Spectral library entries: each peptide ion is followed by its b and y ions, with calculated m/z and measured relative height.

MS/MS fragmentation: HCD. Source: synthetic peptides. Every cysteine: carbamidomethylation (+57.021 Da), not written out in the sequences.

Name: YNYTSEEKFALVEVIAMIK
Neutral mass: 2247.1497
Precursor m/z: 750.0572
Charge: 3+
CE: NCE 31
m/e	RelativeIntensity	Ion
147.113	0.14	y1
260.197	0.14	y2
278.114	1.00	b2
391.237	0.19	y3
441.177	0.15	b3
451.773	0.01	y8²⁺
462.274	0.32	y4
542.225	0.08	b4
575.359	0.28	y5
674.427	0.35	y6
681.415	0.06	y12²⁺
723.351	0.04	b12²⁺
745.936	0.06	y13²⁺
787.872	0.04	b13²⁺
803.470	0.67	y7
810.457	0.05	y14²⁺
853.974	0.20	y15²⁺
887.342	0.03	b7
902.538	0.42	y8
904.497	0.40	y16²⁺
986.029	0.37	y17²⁺
1015.622	0.19	y9
1043.050	0.14	y18²⁺
1086.659	0.18	y10
1162.505	0.04	b9
1233.728	0.10	y11
1346.626	0.06	b11
1361.823	0.03	y12
//

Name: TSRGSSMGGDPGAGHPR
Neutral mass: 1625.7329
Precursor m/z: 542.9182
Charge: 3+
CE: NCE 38
m/e	RelativeIntensity	Ion
175.119	0.07	y1
205.119	0.01	y3²⁺
269.148	0.04	y5²⁺
272.172	0.33	y2
297.659	0.08	y6²⁺
345.188	0.03	b3
346.185	0.70	y7²⁺
409.231	0.08	y3
466.252	0.30	y4
489.242	0.04	b5
537.289	0.31	y5
576.274	0.21	b6
594.311	1.00	y6
691.363	0.72	y7
707.314	0.13	b7
764.336	0.07	b8
821.357	0.15	b9
920.433	0.02	y10
936.384	0.81	b10
1090.458	0.02	b12
//

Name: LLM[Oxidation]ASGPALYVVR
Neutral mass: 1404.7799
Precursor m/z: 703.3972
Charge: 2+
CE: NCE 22
m/e	RelativeIntensity	Ion
175.119	0.07	y1
227.175	0.13	b2
274.187	0.08	y2
373.256	0.11	y3
374.211	0.34	b3
445.248	0.20	b4
532.280	0.25	b5
536.319	0.18	y4
589.301	0.15	b6
590.313	1.00	y11²⁺
646.855	0.18	y12²⁺
649.403	0.06	y5
720.440	0.02	y6
757.391	0.03	b8
817.493	0.40	y7
870.475	0.06	b9
874.515	0.59	y8
961.547	0.45	y9
1032.584	0.42	y10
1132.607	0.02	b11
1179.619	0.14	y11
1231.676	0.02	b12
//

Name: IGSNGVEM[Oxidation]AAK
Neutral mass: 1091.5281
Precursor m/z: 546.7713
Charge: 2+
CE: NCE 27
m/e	RelativeIntensity	Ion
147.113	0.14	y1
171.113	0.38	b2
218.150	0.08	y2
258.145	0.16	b3
289.187	0.07	y3
372.188	0.08	b4
418.203	0.07	y8²⁺
429.209	0.02	b5
436.222	0.12	y4
461.719	0.20	y9²⁺
490.229	0.10	y10²⁺
528.278	0.03	b6
565.265	0.53	y5
664.333	0.22	y6
721.355	0.56	y7
835.398	0.27	y8
875.393	0.02	b9
922.430	0.36	y9
946.430	0.03	b10
979.451	1.00	y10
//

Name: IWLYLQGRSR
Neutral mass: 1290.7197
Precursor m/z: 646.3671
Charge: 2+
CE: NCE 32
m/e	RelativeIntensity	Ion
175.119	0.18	y1
262.151	0.09	y2
300.171	1.00	b2
302.170	0.02	y5²⁺
358.712	0.03	y6²⁺
413.255	0.30	b3
440.243	0.12	y7²⁺
475.274	0.09	y4
496.785	0.25	y8²⁺
576.318	0.08	b4
589.825	0.57	y9²⁺
603.332	0.16	y5
689.402	0.03	b5
716.416	0.20	y6
879.480	0.31	y7
992.564	0.33	y8
1030.583	0.04	b8
1117.615	0.05	b9
1178.643	0.04	y9
//

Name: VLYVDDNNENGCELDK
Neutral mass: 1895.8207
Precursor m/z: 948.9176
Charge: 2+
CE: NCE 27
m/e	RelativeIntensity	Ion
147.113	0.10	y1
213.160	0.75	b2
262.140	0.26	y2
375.224	0.15	y3
376.223	0.81	b3
475.292	0.11	b4
504.266	0.14	y4
590.318	0.07	b5
596.749	0.01	y10²⁺
664.297	0.08	y5
705.345	0.04	b6
711.776	0.03	y12²⁺
721.319	0.29	y6
761.310	0.09	y13²⁺
819.388	0.02	b7
835.361	0.32	y7
842.841	0.37	y14²⁺
899.383	0.05	y15²⁺
933.431	0.03	b8
964.404	0.21	y8
1062.474	0.04	b9
1078.447	0.22	y9
1192.490	0.26	y10
1307.517	0.33	y11
1422.544	1.00	y12
1521.612	0.47	y13
1522.611	0.21	b13
1684.676	0.23	y14
//

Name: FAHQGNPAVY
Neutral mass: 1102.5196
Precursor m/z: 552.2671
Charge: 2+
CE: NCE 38
m/e	RelativeIntensity	Ion
182.081	0.75	y1
219.113	0.04	b2
281.150	0.16	y2
328.151	0.14	b6²⁺
356.172	0.13	b3
376.677	0.21	b7²⁺
412.196	0.05	b8²⁺
484.230	0.11	b4
541.252	0.11	b5
655.295	1.00	b6
752.347	0.07	b7
823.385	0.20	b8
//

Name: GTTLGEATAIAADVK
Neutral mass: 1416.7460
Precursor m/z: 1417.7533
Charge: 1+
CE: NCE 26
m/e	RelativeIntensity	Ion
503.282	0.72	y5
616.366	0.56	y6
630.309	0.26	b7
687.404	0.42	y7
731.357	0.26	b8
788.451	0.38	y8
802.394	0.64	b9
859.488	0.51	y9
915.478	0.90	b10
986.515	0.57	b11
1045.552	0.25	y11
1057.552	0.32	b12
1172.579	1.00	b13
1271.648	0.37	b14
//

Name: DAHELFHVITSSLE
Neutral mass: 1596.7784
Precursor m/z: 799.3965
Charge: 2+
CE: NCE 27
m/e	RelativeIntensity	Ion
148.060	0.49	y1
187.071	0.03	b2
261.145	0.86	y2
324.130	0.51	b3
348.177	0.29	y3
425.696	0.40	b7²⁺
435.209	0.29	y4
453.173	0.34	b4
475.230	0.77	b8²⁺
531.772	0.74	b9²⁺
536.256	0.60	y5
566.257	0.37	b5
582.296	1.00	b10²⁺
625.812	0.40	b11²⁺
649.340	0.23	y6
669.328	0.60	b12²⁺
706.364	0.26	y12²⁺
713.325	0.31	b6
725.870	0.29	b13²⁺
741.883	0.06	y13²⁺
748.409	0.06	y7
850.384	0.49	b7
885.468	0.14	y8
949.453	0.74	b8
1032.536	0.11	y9
1062.537	0.86	b9
1163.584	0.20	b10
1250.616	0.03	b11
1274.663	0.09	y11
1337.648	0.06	b12
//

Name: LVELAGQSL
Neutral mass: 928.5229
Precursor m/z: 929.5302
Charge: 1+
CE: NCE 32
m/e	RelativeIntensity	Ion
132.102	0.04	y1
213.160	0.46	b2
219.134	0.06	y2
342.202	1.00	b3
347.193	0.05	y3
404.214	0.04	y4
455.286	0.29	b4
475.251	0.07	y5
526.324	0.16	b5
583.345	0.07	b6
588.335	0.06	y6
711.404	0.05	b7
717.378	0.02	y7
798.436	0.04	b8
//

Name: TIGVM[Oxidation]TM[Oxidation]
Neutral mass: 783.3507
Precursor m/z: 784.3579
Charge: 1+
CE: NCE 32
m/e	RelativeIntensity	Ion
166.053	0.24	y1
215.139	0.23	b2
267.101	0.80	y2
272.160	0.50	b3
371.229	0.30	b4
414.136	1.00	y3
513.205	0.08	y4
518.264	0.15	b5
570.226	0.25	y5
619.312	0.06	b6
683.310	0.06	y6
//